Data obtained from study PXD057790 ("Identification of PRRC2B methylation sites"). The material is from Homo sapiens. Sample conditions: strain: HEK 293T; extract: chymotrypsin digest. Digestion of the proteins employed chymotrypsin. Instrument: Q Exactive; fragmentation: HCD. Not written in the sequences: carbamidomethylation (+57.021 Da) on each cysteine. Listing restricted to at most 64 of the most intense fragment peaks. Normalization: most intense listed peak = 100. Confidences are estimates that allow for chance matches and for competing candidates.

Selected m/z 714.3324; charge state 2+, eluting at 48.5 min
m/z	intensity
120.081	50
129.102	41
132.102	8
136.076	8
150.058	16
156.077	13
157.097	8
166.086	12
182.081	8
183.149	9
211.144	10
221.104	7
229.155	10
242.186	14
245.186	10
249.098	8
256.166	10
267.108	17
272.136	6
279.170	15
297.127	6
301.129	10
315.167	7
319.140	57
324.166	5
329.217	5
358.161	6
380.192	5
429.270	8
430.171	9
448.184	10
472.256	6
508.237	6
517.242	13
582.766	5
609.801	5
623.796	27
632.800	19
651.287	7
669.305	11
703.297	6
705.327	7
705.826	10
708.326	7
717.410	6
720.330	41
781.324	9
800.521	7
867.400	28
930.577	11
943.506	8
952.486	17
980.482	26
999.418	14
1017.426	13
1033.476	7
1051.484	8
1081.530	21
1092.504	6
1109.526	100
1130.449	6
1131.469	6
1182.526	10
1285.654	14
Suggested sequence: RDYLGDFIEHY (99%)
Mods: none
Elemental formula: C66H90N16O20
Monoisotopic mass: 1426.6517 Da
Share of listed intensity explained: 53%
Bond coverage: 6 of 10
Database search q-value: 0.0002
Protein's organism: Homo sapiens
Neutral mass: 1426.650 Da
Residues the ladder does not order: R1-D2, Y3-D6
Matched peaks:
m/z 182.081: y1
m/z 319.140: y2
m/z 448.184: y3
m/z 272.136: b2
m/z 720.330: b6
m/z 867.400: b7
m/z 980.482: b8
m/z 1109.526: b9
m/z 623.796: b10++
m/z 301.129: y2-H2O
m/z 430.171: y3-H2O
m/z 703.297: b6-NH3
m/z 1092.504: b9-NH3
m/z 952.486: a8
m/z 1081.530: a9
m/z 705.327: parent-H2O++
m/z 705.826: parent-NH3++
m/z 249.098: internal EH-H2O
m/z 267.108: internal EH
m/z 380.192: internal IEH
m/z 120.081: imm F
m/z 136.076: imm Y